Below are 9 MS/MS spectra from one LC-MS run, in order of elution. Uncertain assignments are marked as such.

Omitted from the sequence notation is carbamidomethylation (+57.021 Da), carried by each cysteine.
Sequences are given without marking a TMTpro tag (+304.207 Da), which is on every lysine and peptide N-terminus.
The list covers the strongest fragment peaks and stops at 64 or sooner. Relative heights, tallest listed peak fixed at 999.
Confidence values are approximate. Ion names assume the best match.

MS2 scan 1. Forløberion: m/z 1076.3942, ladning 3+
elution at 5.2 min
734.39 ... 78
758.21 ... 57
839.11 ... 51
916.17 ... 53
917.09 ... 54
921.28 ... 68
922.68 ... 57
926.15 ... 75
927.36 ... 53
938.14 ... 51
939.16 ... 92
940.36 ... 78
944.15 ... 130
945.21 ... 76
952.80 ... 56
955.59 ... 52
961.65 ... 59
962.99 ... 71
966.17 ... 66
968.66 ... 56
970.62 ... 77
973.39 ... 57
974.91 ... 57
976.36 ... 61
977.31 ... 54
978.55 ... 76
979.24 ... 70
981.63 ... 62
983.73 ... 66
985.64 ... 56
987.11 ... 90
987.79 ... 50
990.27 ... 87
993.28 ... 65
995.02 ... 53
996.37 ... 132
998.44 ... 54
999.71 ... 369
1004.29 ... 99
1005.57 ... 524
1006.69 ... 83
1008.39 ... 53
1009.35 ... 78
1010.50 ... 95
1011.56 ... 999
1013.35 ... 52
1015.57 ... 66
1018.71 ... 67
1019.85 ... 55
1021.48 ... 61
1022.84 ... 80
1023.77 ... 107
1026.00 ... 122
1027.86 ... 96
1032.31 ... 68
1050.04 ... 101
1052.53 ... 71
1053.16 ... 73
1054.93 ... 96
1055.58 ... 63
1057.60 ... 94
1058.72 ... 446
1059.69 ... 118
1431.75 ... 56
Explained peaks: none
Likeliest peptide: unidentified

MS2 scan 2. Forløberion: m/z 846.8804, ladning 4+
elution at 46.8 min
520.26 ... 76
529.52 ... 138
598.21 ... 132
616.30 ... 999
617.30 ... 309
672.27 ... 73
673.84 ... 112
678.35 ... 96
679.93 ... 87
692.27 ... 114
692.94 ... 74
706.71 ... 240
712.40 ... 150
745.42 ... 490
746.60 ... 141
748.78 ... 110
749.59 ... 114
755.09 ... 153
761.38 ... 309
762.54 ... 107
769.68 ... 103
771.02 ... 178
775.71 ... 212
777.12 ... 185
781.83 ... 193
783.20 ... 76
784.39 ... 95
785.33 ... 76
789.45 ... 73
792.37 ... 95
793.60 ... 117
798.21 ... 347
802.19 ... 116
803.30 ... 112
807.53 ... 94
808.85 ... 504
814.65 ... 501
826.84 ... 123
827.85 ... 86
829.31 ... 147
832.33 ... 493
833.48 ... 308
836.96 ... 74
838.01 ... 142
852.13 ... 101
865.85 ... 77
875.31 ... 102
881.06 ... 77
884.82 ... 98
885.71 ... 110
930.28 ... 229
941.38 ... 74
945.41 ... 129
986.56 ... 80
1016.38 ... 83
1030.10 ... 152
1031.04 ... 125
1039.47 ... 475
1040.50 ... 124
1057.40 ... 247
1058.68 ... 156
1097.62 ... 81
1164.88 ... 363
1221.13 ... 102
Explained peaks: {"y5+": 616.30, "y6+": 745.42, "y7+": 832.33, "y8+": 945.41, "y9+": 1016.38, "y15++": 808.85, "y16++": 865.85, "y17++": 930.28, "y18++": 986.56, "y19++": 1030.10, "y22++": 1164.88, "b5+": 678.35, "b8+": 1057.40, "b6-H3PO4+": 761.38, "b8-H2O+": 1039.47, "b15++ or b16-H3PO4++": 884.82, "y5+ M+1": 617.30, "y6+ M+1": 746.60, "b6-H3PO4+ M+1": 762.54, "y7+ M+1": 833.48, "b8-H2O+ M+1": 1040.50}
Likeliest peptide: GDGGST[Phospho]PTPGDSLQNPDTASEALSEPESQR 60%; or GDGGSTPT[Phospho]PGDSLQNPDTASEALSEPESQR 20%; or GDGGS[Phospho]TPTPGDSLQNPDTASEALSEPESQR 5%
Positional isomers that this scan does not fully resolve.

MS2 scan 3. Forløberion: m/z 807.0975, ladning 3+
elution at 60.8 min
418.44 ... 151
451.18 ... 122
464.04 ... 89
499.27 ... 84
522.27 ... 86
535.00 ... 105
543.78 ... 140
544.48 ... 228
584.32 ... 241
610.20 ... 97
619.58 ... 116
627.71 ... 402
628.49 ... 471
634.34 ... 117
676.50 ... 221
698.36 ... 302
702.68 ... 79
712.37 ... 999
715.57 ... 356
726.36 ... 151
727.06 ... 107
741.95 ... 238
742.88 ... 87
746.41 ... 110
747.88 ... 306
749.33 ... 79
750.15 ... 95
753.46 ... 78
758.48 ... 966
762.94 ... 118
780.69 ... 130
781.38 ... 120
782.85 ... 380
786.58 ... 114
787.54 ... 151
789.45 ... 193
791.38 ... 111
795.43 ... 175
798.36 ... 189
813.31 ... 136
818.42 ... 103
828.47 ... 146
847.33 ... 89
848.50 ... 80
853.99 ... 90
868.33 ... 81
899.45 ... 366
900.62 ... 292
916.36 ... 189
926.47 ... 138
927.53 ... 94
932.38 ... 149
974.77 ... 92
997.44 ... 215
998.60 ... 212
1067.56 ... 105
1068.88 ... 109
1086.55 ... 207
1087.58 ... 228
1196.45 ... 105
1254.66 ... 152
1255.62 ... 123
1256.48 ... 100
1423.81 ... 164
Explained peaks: {"y4+": 522.27, "y6+": 746.41, "y7+": 847.33, "y10+": 1086.55, "y10++": 543.78, "y12+": 1254.66, "y12++": 627.71, "y14++": 712.37, "y15++": 747.88, "y19++": 974.77, "b4+": 813.31, "b5+": 926.47, "b6+": 997.44, "b19+++": 749.33, "b6-H3PO4+": 899.45, "b8-H3PO4+": 1067.56, "b11++ or b4-H3PO4+": 715.57, "b5-H3PO4+ or b14-H2O++": 828.47, "b5+ M+1": 927.53, "y12+ M+1": 1255.62}
Likeliest peptide: S[Phospho]ELVLAPAPAPAATHSPLHR 90%

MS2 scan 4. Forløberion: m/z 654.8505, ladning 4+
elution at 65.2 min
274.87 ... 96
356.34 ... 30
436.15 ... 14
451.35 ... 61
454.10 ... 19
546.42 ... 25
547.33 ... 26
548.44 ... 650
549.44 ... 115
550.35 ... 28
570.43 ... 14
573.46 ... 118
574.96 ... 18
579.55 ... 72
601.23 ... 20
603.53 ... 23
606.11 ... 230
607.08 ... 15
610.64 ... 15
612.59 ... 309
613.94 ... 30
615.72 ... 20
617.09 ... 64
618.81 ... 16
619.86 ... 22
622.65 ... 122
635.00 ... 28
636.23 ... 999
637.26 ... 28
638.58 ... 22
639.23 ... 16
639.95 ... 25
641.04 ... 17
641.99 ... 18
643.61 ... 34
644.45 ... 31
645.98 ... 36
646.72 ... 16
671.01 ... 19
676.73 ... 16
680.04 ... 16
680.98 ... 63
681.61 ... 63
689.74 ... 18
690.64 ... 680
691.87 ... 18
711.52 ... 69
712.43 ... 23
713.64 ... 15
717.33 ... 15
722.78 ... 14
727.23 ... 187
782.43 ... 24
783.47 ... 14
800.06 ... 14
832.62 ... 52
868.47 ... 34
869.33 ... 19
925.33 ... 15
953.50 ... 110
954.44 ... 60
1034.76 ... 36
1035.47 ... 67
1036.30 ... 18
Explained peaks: {"y1+": 451.35, "y2+": 548.44, "y2++": 274.87, "y3+": 711.52, "y3++": 356.34, "y4+": 782.43, "b8++": 635.00, "b10++": 727.23, "b13++": 868.47, "b14+++": 612.59, "b15++": 953.50, "b15+++": 636.23, "b16+++": 690.64, "b13-H2O+++": 573.46, "y2+ M+1": 549.44, "y3+ M+1": 712.43, "y4+ M+1": 783.47}
Likeliest peptide: RY[Phospho]SDHAGPAIPSVVAYPK 50%; or RYSDHAGPAIPS[Phospho]VVAYPK 45%
Positional isomers that this scan does not fully resolve.

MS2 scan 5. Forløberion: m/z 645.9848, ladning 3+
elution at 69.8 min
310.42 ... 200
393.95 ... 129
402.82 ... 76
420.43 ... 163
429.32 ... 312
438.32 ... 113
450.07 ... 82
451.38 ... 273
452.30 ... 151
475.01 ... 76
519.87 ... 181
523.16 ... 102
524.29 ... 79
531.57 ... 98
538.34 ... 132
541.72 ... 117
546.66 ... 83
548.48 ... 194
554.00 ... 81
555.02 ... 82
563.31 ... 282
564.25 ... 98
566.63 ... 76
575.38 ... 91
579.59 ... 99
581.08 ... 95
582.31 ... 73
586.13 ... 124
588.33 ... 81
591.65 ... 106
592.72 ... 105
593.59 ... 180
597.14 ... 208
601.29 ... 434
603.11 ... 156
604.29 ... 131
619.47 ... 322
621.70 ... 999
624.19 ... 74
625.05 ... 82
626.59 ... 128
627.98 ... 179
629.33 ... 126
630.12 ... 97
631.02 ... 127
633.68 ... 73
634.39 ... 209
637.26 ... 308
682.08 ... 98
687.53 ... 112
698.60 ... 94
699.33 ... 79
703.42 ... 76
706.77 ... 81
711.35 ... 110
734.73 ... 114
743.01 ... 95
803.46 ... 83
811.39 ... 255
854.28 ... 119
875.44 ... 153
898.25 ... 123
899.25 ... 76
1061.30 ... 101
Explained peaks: {"y5+": 601.29, "y7+": 811.39, "y8+": 898.25, "y8++": 450.07, "y9+": 1061.30, "y9++": 531.57, "y10++": 566.63, "b4+": 703.42, "b5++": 402.82, "b6+": 875.44, "b7++": 519.87, "b8++": 563.31, "y8+ M+1": 899.25}
Likeliest peptide: GLEVTAYSPLGSS[Phospho]DR 60%; or GLEVTAYSPLGS[Phospho]SDR 30%; or GLEVTAYS[Phospho]PLGSSDR 5%
Positional isomers that this scan does not fully resolve.

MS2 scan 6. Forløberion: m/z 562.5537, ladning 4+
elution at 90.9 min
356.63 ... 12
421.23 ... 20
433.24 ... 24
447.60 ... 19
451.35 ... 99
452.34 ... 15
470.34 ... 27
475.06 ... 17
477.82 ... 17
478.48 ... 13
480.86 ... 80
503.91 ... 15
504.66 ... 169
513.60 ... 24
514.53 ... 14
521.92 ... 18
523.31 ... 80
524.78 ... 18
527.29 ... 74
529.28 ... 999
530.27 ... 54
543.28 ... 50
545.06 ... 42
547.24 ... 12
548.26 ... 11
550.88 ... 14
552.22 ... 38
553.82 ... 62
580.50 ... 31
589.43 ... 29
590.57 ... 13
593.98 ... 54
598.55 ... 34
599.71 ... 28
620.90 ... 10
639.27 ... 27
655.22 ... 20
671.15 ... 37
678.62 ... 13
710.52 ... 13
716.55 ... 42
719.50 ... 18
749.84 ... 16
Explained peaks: {"y1+": 451.35, "y2+": 552.22, "y3+": 639.27, "y1+ M+1": 452.34}
Likeliest peptide: QPS[Phospho]IELPSMAVASTK 90%

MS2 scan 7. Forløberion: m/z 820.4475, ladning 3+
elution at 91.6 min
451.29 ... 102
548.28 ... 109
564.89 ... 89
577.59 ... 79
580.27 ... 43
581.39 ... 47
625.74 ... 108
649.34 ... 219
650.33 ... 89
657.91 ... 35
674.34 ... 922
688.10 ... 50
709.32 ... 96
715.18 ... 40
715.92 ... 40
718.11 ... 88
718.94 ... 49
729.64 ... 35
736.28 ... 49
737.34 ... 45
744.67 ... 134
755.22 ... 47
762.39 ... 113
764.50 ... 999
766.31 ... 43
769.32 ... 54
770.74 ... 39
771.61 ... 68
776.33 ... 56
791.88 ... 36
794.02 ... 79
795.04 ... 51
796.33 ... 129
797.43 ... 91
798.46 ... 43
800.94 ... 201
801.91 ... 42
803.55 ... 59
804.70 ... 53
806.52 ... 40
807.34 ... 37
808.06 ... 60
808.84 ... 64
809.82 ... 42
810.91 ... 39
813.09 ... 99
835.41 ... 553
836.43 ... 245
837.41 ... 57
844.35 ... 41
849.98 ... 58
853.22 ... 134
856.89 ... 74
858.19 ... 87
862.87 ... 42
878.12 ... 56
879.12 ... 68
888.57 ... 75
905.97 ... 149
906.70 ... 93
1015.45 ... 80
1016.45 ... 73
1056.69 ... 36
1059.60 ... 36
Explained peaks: {"y1+": 451.29, "y3+": 649.34, "y4+": 762.39, "y9++": 625.74, "y10++": 674.34, "y11++": 764.50, "y12++": 813.09, "b4+": 736.28, "b5+": 835.41, "b7-H3PO4+": 1015.45, "b14++ or b15-H3PO4++": 905.97, "y3+ M+1": 650.33, "b5+ M+1": 836.43}
Likeliest peptide: NDMAVPT[Phospho]PPPPPVLPTK 99%

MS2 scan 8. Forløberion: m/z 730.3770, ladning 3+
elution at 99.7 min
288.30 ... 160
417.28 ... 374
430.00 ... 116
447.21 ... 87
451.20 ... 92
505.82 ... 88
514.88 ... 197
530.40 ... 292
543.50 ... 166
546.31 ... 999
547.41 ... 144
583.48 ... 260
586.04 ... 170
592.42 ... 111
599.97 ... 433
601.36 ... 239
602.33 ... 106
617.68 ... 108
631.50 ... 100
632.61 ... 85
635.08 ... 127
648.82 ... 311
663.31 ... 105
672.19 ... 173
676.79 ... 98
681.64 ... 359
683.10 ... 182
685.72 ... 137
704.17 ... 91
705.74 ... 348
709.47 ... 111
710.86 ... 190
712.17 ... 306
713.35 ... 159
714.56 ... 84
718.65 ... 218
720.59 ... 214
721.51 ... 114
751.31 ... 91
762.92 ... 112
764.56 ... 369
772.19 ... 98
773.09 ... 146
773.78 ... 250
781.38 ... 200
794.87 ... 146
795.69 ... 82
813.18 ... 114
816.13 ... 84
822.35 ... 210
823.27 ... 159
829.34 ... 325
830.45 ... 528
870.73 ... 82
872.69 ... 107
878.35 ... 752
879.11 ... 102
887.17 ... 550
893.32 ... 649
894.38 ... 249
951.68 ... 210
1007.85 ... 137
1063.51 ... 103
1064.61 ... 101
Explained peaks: {"y2+": 288.30, "y3+": 417.28, "y4+": 530.40, "y5+": 601.36, "y7+": 893.32, "y9+": 1063.51, "y15++": 822.35, "b3+": 546.31, "b10++": 592.42, "b11++": 648.82, "b13++": 794.87, "b14++": 830.45, "b15++": 887.17, "b16++": 951.68, "b9-H3PO4++": 514.88, "b10-H3PO4++": 543.50, "b11-H3PO4++": 599.97, "b14-H3PO4++": 781.38, "b2+ or y7++": 447.21, "b12-H3PO4++ or y13-H3PO4++": 681.64, "b3+ M+1": 547.41, "y5+ M+1": 602.33, "y7+ M+1": 894.38}
Likeliest peptide: AAVPSGAS[Phospho]TGIYEALELR 65%; or AAVPSGAST[Phospho]GIYEALELR 20%; or AAVPS[Phospho]GASTGIYEALELR 10%
Positional isomers that this scan does not fully resolve.

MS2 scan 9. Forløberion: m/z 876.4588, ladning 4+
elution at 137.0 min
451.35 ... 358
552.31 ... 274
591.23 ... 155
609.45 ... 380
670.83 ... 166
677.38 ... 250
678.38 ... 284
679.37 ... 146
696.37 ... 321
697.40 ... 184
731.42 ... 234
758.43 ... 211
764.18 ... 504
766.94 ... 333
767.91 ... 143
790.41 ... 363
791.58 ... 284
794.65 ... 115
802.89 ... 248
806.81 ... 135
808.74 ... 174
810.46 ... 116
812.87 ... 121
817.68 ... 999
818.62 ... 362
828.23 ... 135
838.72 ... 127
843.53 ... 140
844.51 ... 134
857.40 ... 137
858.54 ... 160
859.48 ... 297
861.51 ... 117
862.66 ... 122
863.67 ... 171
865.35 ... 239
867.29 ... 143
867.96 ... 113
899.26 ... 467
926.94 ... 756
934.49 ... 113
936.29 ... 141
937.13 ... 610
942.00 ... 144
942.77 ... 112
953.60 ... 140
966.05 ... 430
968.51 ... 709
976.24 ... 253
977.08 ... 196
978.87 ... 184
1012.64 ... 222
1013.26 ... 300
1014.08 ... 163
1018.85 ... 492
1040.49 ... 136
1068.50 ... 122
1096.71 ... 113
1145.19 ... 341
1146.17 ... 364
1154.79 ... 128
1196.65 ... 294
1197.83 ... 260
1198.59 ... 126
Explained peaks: {"y1+": 451.35, "y2+": 552.31, "y3+": 609.45, "y4+": 696.37, "b4+": 677.38, "b5+": 790.41, "b6+": 953.60, "b7+": 1068.50, "b8+": 1196.65, "b14++": 942.00, "b16++": 1012.64, "y4-H2O+": 678.38, "y14-H3PO4++": 812.87, "y4+ M+1": 697.40, "b8+ M+1": 1197.83}
Likeliest peptide: SATLLYDQPLQVFTAASS[Phospho]SSELLSGTK 20%; or SATLLYDQPLQVFTAAS[Phospho]SSSELLSGTK 20%; or SATLLYDQPLQVFTAASSSS[Phospho]ELLSGTK 20%; or SATLLYDQPLQVFTAASSS[Phospho]SELLSGTK 20%
Positional isomers that this scan does not fully resolve.

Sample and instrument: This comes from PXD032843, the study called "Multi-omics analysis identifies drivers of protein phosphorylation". The sample analysed here came from Mus musculus. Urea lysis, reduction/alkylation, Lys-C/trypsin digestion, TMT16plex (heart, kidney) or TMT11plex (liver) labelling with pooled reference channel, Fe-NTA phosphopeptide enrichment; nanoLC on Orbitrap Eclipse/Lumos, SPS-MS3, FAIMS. The sample: strain: Collaborative Cross strains (mixed in multiplex); material: kidney; treatment: fasted 6 hours; extract: Fe-NTA phosphopeptide enrichment; multiplexed samples: male and female mice of 58 Collaborative Cross strains plus pooled reference. Protein cleavage by trypsin. These are CID spectra. Fragments were measured at unit resolution, so match them within 0.5 m/z.